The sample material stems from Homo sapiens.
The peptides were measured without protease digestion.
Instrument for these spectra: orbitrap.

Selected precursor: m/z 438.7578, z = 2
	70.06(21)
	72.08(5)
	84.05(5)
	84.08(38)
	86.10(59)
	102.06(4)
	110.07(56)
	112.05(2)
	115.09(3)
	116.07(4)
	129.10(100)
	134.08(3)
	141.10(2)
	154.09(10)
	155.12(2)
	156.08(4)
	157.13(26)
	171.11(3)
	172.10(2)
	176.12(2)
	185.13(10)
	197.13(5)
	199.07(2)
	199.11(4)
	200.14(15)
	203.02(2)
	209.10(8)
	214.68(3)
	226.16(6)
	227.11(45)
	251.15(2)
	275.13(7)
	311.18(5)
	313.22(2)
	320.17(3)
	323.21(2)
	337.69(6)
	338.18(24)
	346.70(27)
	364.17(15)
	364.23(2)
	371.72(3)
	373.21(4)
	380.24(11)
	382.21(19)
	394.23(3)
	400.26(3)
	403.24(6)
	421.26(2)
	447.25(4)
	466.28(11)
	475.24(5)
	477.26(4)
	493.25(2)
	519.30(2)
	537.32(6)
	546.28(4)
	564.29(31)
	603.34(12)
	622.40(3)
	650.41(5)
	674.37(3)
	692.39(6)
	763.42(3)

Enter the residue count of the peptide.
The peptide has 8 residues.

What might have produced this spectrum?
LAKSIHHA (confident)

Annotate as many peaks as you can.
m/z 227.11: y2
m/z 364.17: y3
m/z 477.26: y4
m/z 564.29: y5
m/z 692.39: y6
m/z 346.70: y6++
m/z 763.42: y7
m/z 382.21: y7++
m/z 185.13: b2
m/z 313.22: b3
m/z 400.26: b4
m/z 650.41: b6
m/z 394.23: b7++
m/z 209.10: y2-H2O
m/z 546.28: y5-H2O
m/z 674.37: y6-H2O
m/z 337.69: y6-H2O++
m/z 338.18: y6-NH3++
m/z 373.21: y7-H2O++
m/z 157.13: a2
m/z 622.40: a6
m/z 200.14: int. AK
m/z 251.15: int. IH
m/z 275.13: int. HH
m/z 466.28: int. KSIH
m/z 475.24: int. SIHH
m/z 84.08: imm(K-NH3)
m/z 86.10: imm(L/I)
m/z 110.07: imm(H)

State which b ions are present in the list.
b2, b3, b4, b6 and b7.